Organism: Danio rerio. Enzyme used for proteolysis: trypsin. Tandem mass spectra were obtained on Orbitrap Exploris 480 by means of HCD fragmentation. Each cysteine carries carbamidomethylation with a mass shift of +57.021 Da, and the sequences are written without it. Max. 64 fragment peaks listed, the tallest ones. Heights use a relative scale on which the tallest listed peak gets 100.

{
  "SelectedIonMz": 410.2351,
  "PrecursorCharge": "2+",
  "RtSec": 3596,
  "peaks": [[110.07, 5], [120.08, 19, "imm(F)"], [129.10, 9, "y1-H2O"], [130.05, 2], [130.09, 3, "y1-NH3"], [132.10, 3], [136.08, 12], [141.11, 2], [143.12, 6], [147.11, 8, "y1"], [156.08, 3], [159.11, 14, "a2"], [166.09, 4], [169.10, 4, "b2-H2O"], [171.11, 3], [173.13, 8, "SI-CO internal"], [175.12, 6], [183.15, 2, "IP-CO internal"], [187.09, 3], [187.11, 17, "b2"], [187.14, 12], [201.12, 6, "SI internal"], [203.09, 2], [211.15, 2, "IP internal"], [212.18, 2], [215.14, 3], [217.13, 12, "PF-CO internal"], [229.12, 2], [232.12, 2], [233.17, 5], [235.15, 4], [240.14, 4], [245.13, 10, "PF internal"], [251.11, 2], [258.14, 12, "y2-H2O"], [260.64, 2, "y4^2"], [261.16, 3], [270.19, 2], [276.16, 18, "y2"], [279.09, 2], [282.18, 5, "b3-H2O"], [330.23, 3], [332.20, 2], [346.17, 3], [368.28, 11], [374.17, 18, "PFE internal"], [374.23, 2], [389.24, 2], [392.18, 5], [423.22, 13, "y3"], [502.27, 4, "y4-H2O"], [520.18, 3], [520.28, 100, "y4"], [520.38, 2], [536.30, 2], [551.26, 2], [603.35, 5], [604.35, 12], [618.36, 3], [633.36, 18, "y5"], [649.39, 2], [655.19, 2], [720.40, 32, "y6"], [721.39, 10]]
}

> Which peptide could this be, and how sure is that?
VSIPFEK
ID confidence: 0.99

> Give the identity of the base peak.
mz=520.28; ion=y4; description=the last 4 residues (PFEK), charge 1+

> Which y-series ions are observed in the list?
y1, y2, y3, y4, y5 and y6.

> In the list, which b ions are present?
b2.

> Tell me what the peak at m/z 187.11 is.
For m/z 187.11, the assignment is b2: the first 2 residues (VS), charge 1+.